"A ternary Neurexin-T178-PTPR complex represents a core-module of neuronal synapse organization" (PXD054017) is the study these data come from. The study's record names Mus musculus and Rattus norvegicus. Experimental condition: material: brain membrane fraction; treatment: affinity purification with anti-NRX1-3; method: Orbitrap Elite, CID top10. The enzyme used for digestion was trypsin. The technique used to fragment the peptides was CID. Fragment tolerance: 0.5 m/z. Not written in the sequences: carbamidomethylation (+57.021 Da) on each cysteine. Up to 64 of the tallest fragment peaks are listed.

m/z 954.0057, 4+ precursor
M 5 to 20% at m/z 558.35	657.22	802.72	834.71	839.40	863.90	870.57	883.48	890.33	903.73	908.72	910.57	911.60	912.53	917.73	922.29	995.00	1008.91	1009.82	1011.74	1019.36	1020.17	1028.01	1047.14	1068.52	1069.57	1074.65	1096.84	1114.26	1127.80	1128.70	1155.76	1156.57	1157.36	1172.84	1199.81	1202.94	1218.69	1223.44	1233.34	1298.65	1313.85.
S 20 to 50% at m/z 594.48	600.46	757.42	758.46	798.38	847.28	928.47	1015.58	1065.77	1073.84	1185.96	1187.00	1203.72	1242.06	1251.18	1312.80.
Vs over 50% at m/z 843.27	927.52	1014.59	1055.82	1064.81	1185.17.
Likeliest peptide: Q(+0.98)LTIFNSQATIIIGGKEQGQPFQGQLSGLYYNGLK
Probability correct: 40%
Alternatives: QLTIFN(+0.98)SQATIIIGGKEQGQPFQGQLSGLYYNGLK 25%; QLTIFNSQ(+0.98)ATIIIGGKEQGQPFQGQLSGLYYNGLK 10%; QLTIFNSQATIIIGGKEQGQPFQGQLSGLYYNGLK isolated at M+1 10%
Matched peaks (top candidate): 1014.59 = y9 | 843.27 = y15^2 | 927.52 = y8 | 1185.17 = y22^2 | 757.42 = y6 | 1015.58 = y9+i | 1312.80 = y12 | 758.46 = y6+i | 928.47 = y8+i | 594.48 = y5 | 1251.18 = b23^2 | 1313.85 = y12+i | 870.57 = y7 | 1218.69 = b11 | 908.72 = b17^2 | 910.57 = y8-NH3